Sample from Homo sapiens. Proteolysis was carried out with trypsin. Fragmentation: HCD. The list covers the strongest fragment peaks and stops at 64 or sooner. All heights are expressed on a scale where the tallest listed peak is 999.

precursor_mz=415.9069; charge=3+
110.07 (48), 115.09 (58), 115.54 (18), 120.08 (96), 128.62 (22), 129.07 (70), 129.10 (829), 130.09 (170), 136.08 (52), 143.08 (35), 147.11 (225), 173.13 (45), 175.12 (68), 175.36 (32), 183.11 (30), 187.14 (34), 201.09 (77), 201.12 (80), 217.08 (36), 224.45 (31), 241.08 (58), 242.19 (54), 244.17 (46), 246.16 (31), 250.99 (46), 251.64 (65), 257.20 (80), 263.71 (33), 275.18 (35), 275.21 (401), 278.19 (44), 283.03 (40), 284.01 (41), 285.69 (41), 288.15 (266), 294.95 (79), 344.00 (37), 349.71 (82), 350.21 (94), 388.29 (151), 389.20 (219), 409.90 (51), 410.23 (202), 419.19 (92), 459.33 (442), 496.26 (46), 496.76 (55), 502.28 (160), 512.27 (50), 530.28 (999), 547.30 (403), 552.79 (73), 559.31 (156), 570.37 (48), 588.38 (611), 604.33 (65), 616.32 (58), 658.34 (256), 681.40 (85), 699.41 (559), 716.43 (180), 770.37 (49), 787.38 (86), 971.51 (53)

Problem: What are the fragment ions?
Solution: y1 147.11, y2 275.21, y3 388.29, y4 459.33, y5 588.38, y6 716.43, b2 288.15, b4 530.28, b5 658.34, b6 787.38, b8 971.51, y1-H2O 129.10, y1-NH3 130.09, y2-H2O 257.20, y5-H2O 570.37, y5-H2O++ 285.69, y6-NH3 699.41, y6-H2O++ 349.71, y6-NH3++ 350.21, b4-H2O 512.27, a3 389.20, a4 502.28, parent-H2O+++ 409.90, parent-NH3+++ 410.23, internal EA 201.09, internal IK 242.19

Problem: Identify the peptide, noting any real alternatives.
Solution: {"RMEIQEAIKK": "firm"}

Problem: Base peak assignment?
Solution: That peak, m/z 530.28, is b4: the first 4 residues (RMEI), charge 1+.

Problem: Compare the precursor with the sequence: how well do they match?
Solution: From the calculated m/z, 415.9043, an error of +6.2 ppm follows.

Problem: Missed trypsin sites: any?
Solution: 2, after R1 and K9.